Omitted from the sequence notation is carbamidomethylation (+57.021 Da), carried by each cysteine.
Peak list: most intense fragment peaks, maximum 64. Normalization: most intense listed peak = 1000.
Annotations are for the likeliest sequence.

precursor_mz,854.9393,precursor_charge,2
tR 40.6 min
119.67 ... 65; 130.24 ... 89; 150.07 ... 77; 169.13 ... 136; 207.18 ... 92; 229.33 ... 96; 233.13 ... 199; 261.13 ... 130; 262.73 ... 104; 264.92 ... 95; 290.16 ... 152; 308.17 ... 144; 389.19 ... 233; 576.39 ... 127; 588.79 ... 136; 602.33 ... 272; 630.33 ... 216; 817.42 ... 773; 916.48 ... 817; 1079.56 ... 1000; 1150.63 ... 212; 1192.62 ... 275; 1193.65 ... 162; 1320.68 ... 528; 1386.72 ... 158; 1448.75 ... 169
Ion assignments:
| m/z | ion |
|---|---|
| 602.33 | y5 |
| 817.42 | y7 |
| 916.48 | y8 |
| 1079.56 | y9 |
| 1192.62 | y10 |
| 1320.68 | y11 |
| 1448.75 | y12 |
| 261.13 | b2 |
| 389.19 | b3 |
| 630.33 | b5 |
| 233.13 | a2 |
ID: M[Oxidation]LQQLYVSQNAIER, 99%
Formula: C73H121N21O24S | Matched intensity: 71% | Bonds covered: 7 of 13 | Organism: Homo sapiens

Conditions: Source species: Homo sapiens. Protein digestion was performed with trypsin. The spectra were recorded with HCD fragmentation.